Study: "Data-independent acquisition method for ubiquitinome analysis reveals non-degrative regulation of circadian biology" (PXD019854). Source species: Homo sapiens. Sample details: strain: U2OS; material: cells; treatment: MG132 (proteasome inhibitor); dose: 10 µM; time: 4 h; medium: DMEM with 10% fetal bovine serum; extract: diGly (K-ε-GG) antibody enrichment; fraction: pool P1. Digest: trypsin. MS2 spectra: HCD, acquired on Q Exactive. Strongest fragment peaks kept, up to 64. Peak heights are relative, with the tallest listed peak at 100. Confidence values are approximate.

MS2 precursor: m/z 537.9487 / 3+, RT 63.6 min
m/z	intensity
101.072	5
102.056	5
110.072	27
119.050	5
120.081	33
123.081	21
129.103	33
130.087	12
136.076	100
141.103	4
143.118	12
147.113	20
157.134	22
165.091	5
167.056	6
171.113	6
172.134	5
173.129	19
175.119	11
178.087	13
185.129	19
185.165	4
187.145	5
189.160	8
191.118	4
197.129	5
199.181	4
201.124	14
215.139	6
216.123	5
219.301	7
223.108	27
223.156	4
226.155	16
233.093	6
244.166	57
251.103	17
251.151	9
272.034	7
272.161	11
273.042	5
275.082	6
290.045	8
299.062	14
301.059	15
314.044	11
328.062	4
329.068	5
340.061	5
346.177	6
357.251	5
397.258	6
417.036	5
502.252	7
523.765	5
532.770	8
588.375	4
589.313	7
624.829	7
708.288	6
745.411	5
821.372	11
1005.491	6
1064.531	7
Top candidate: YSIAITW(diox)GGHHIPK (0.85); alternatively something unlisted (0.15)
Mods: dioxidation on W7; Backbone bonds with an ion: 8 of 13; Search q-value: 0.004; From protein: Filamin-B (FLNB, O75369); Protein's organism: Homo sapiens; Observed mass: 1610.824 Da
Ions assigned: 147.113 y1 +K; 244.166 y2 +P; 357.251 y3 +I; 745.411 y7; 1064.531 y9 +TW(diox); 532.770 y9²⁺; 589.313 y10²⁺ +I; 624.829 y11²⁺ +A; 251.103 b2 +YS; 129.103 y1-H2O; 130.087 y1-NH3; 226.155 y2-H2O; 523.765 y9-H2O²⁺; 233.093 b2-H2O; 346.177 b3-H2O; 223.108 a2; 157.134 int IA-CO; 173.129 int SI-CO; 185.129 int IA; 187.145 int IT-CO; 197.129 int IT-H2O; 201.124 int SI; 215.139 int IT; 223.156 int HI-CO; 251.151 int HI; 272.161 int SIA; 110.072 H immonium; 136.076 Y immonium